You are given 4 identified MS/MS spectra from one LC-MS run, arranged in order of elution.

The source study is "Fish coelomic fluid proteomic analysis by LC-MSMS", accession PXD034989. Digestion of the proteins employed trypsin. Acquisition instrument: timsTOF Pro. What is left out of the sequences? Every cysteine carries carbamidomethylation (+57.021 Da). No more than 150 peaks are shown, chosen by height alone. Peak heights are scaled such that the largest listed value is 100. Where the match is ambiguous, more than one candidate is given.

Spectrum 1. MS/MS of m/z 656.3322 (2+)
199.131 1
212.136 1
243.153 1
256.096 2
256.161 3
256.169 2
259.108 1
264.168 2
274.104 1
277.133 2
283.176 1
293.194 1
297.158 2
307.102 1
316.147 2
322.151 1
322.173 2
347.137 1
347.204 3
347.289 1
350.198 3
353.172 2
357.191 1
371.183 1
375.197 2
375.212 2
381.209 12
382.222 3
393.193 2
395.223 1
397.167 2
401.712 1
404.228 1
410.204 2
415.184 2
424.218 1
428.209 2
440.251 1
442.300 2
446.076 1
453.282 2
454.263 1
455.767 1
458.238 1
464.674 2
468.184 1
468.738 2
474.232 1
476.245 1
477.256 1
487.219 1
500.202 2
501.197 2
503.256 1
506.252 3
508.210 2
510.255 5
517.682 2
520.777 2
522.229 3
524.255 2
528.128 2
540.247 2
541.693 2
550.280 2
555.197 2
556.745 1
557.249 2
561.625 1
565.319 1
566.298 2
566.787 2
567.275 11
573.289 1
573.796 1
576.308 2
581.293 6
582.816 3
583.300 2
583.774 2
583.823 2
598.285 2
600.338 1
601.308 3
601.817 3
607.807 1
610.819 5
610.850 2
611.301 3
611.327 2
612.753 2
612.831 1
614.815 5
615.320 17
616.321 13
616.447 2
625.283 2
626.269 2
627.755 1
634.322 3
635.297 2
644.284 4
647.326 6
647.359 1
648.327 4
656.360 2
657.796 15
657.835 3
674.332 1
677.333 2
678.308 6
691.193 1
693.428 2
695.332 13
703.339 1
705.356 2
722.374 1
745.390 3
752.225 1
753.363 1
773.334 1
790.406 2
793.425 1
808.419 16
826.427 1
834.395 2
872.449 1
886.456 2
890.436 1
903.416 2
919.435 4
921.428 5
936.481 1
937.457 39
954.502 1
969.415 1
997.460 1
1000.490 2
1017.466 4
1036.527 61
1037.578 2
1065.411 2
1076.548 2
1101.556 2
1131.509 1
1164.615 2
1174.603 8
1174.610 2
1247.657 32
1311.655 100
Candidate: M(+15.99)KVELQGESFK 99%
Calculated monoisotopic mass: 1310.6540 Da; Mass error: -3.2 ppm; Order not fixed by the main ion series: S9-K11
Fragment annotation: 381.209 -> y3; 510.255 -> y4; 567.275 -> y5; 695.332 -> y6; 808.419 -> y7; 937.457 -> y8; 1036.527 -> y9; 1164.615 -> y10; 582.816 -> y10^2; 745.390 -> b6; 401.712 -> b7^2; 677.333 -> y6-H2O; 678.308 -> y6-NH3; 790.406 -> y7-H2O; 259.108 -> b2-NH3; 357.191 -> b3-H2O; 440.251 -> b4-CH4SO; 487.219 -> b4-NH3; 393.193 -> b7-NH3^2; 1101.556 -> b10-CH4SO; 347.204 -> a3; 647.326 -> precursor-H2O^2; 1311.655 -> precursor; 274.104 -> int. GES

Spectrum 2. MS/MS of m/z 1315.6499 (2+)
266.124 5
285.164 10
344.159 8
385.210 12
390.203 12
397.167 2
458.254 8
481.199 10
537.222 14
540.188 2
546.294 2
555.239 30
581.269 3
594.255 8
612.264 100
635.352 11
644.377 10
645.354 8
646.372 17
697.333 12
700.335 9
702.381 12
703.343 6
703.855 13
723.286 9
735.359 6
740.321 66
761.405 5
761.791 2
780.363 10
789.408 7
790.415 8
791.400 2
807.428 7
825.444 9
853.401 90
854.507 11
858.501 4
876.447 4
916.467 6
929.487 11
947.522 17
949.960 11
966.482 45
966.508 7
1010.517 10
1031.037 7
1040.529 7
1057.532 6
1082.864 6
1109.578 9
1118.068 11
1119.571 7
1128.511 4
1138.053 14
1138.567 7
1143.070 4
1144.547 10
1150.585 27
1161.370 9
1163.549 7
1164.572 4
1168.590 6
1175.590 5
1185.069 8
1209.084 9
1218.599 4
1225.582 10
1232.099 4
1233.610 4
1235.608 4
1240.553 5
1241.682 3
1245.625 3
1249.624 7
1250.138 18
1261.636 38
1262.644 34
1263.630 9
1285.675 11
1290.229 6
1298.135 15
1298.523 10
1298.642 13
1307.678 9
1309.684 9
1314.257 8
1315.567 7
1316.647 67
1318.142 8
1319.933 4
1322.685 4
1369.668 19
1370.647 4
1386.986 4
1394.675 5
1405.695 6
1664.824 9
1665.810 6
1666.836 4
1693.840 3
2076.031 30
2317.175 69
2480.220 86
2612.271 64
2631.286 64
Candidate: LPSTFVGSSGTQVGSSTAILQGGTTYGG 90%
Calculated monoisotopic mass: 2629.2871 Da; Mass error: -0.7 ppm; Protein match: Mucin-12-like (LOC113054259, A0A6P6KT45); Order not fixed by the main ion series: L1-F5, G10-V13, G14-S15, S16-A18, G23-T24, T25-G28
Fragment annotation: 397.167 -> y4; 555.239 -> y6; 612.264 -> y7; 740.321 -> y8; 853.401 -> y9; 966.482 -> y10; 1225.582 -> y13; 1369.668 -> y15; 546.294 -> b5; 645.354 -> b6; 702.381 -> b7; 789.408 -> b8; 876.447 -> b9; 1261.636 -> b13; 1405.695 -> b15; 1664.824 -> b18; 2076.031 -> b22; 537.222 -> y6-H2O; 594.255 -> y7-H2O; 723.286 -> y8-NH3; 1144.547 -> b12-H2O; 2317.175 -> b25-H2O; 2480.220 -> b26-H2O; 1262.644 -> b13+i

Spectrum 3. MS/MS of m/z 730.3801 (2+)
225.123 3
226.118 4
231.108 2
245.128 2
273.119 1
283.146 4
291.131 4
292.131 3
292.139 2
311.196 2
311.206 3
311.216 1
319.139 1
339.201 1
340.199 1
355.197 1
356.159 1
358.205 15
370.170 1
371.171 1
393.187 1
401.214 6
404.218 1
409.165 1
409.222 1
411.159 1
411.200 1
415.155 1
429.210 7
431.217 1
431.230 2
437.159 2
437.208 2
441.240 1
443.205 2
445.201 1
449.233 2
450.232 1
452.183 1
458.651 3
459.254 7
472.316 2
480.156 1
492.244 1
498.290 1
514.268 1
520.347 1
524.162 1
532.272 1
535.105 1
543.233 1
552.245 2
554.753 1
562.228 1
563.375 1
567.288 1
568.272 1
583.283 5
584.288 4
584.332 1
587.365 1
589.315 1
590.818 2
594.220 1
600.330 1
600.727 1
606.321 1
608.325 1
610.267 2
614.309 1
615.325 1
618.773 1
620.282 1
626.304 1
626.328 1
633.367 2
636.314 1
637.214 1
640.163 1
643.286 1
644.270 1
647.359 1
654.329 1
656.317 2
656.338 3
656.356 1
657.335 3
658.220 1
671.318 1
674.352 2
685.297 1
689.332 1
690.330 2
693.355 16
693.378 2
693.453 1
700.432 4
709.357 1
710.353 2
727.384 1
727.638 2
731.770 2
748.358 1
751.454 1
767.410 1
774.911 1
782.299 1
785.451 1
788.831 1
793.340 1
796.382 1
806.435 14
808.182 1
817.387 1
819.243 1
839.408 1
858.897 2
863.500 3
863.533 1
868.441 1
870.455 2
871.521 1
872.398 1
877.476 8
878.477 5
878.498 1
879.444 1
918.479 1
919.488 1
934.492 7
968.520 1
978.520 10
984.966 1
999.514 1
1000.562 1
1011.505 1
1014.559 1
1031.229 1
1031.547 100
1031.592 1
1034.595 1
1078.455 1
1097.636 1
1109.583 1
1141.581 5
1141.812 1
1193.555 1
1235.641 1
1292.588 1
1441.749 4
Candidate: (-17.03)-QLGFPGAISFTPGGK 99%
Calculated monoisotopic mass: 1458.7507 Da; Mass error: -3.5 ppm; Protein match: Galectin-3-binding protein A-like (LOC113047552, A0A6P6JXQ4); Order not fixed by the main ion series: Q1-L2, G3-F4, P12-K15
Fragment annotation: 358.205 -> y4; 459.254 -> y5; 606.321 -> y6; 693.355 -> y7; 806.435 -> y8; 877.476 -> y9; 934.492 -> y10; 1031.547 -> y11; 1235.641 -> y13; 225.123 -> b2; 429.210 -> b4; 583.283 -> b6; 654.329 -> b7; 767.410 -> b8; 441.240 -> y5-H2O; 411.200 -> b4-H2O; 636.314 -> b7-H2O; 401.214 -> a4; 626.328 -> a7; 226.118 -> int. PGA; 245.128 -> int. FP; 339.201 -> int. PGAI; 584.288 -> b6+i; 878.477 -> y9+i

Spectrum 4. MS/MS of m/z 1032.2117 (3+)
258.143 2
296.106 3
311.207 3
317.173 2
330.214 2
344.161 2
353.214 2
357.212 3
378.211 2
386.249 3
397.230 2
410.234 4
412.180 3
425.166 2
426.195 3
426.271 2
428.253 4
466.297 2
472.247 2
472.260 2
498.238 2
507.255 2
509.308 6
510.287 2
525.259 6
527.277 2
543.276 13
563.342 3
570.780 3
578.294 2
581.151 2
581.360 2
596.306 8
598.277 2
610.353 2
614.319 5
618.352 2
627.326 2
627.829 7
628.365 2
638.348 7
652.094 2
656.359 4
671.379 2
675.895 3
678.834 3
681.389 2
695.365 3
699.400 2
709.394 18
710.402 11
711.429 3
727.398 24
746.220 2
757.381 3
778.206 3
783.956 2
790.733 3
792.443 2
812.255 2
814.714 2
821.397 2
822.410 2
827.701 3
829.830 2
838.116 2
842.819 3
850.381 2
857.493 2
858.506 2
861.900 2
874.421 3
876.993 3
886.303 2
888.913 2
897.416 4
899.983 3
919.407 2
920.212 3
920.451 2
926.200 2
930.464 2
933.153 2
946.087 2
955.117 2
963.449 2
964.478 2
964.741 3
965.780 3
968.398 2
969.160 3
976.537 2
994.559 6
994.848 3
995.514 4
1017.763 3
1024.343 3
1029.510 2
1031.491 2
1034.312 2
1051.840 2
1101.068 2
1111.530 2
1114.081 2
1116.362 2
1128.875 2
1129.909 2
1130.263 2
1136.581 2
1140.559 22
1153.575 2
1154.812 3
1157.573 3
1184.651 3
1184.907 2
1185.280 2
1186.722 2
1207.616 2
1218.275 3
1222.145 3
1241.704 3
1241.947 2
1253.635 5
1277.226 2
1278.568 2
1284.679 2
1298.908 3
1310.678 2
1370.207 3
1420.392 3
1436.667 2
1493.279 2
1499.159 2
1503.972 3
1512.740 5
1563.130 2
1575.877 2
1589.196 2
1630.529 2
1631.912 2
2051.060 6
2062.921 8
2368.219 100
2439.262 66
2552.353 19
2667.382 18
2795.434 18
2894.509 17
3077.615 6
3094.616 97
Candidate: LSVGADLAPAVQILAYCVLPSENVAAHSTK 90%
Calculated monoisotopic mass: 3093.6169 Da; Mass error: -1.2 ppm; Order not fixed by the main ion series: L1-S2, P9-V11, Q12-I13, L14-Y16, C17-V18, P20-V24, H27-K30
Fragment annotation: 472.247 -> y4; 614.319 -> y6; 1140.559 -> y11; 570.780 -> y11^2; 1253.635 -> y12; 627.326 -> y12^2; 1512.740 -> y14; 930.464 -> y17^2; 2368.219 -> y22; 2439.262 -> y23; 2667.382 -> y25; 2795.434 -> y27; 2894.509 -> y28; 357.212 -> b4; 428.253 -> b5; 543.276 -> b6; 656.359 -> b7; 727.398 -> b8; 994.559 -> b11; 2552.353 -> b25; 596.306 -> y6-H2O; 410.234 -> b5-H2O; 525.259 -> b6-H2O; 638.348 -> b7-H2O; 709.394 -> b8-H2O; 976.537 -> b11-H2O; 628.365 -> a7; 699.400 -> a8; 3094.616 -> precursor; 426.271 -> int. QILA; 509.308 -> int. PAVQI; 598.277 -> int. PSENVA; 710.402 -> b8-H2O+i